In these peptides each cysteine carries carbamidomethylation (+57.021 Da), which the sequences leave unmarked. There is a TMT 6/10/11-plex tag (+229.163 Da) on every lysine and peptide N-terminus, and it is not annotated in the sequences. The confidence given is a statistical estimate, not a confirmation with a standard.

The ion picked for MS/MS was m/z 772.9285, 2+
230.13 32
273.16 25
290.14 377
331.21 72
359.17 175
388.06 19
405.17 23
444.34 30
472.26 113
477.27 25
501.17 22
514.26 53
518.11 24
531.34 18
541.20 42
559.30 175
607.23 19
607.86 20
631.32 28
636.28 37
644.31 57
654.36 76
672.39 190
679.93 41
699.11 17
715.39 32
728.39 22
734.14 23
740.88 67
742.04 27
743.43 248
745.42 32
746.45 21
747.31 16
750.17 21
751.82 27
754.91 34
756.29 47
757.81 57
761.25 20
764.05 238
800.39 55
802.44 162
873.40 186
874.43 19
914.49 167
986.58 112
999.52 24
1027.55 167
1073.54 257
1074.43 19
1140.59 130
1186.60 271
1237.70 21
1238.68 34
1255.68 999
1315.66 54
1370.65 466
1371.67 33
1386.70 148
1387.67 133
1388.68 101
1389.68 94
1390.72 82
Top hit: ELSLAGNLLDDR (99%)
Mods: only the fixed ones; Molecular formula: C63[13C]4H114N17[15N]O23; Share of listed intensity explained: 81%; Backbone bonds with an ion: 11 of 11; Protein match: Capping protein, Arp2/3 and myosin-I linker protein 2 (CARMIL2, Q6F5E8); Measured neutral mass: 1543.842 Da
Annotated peaks: 273.16 [y(2)-NH3+] | 290.14 [y(2)+] | 331.21 [a(1)+] | 359.17 [b(1)+] | 405.17 [y(3)+] | 444.34 [a(2)+] | 472.26 [b(2)+] | 501.17 [y(4)-NH3+] | 518.11 [y(4)+] | 531.34 [a(3)+] | 541.20 [b(3)-H2O+] | 559.30 [b(3)+] | 631.32 [y(5)+] | 644.31 [a(4)+] | 654.36 [b(4)-H2O+] | 672.39 [b(4)+] | 715.39 [a(5)+] | 728.39 [y(6)-NH3+] | 743.43 [b(5)+] | 745.42 [y(6)+] | 764.05 [precursor-H2O++] | 800.39 [b(6)+] | 802.44 [y(7)+] | 873.40 [y(8)+] | 874.43 [y(8)+ 13C] | 914.49 [b(7)+] | 986.58 [y(9)+] | 999.52 [a(8)+] | 1027.55 [b(8)+] | 1073.54 [y(10)+] | 1074.43 [y(10)+ 13C] | 1140.59 [b(9)+] | 1186.60 [y(11)+] | 1237.70 [b(10)-H2O+] | 1238.68 [b(10)-NH3+] | 1255.68 [b(10)+] | 1370.65 [b(11)+] | 1371.67 [b(11)+ 13C]

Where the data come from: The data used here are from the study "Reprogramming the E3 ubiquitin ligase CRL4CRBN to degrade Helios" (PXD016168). The sample is from Homo sapiens. Enzyme used for proteolysis: trypsin. Acquired on Orbitrap Fusion Lumos with CID. The fragment scans are low resolution (about ±0.5 m/z).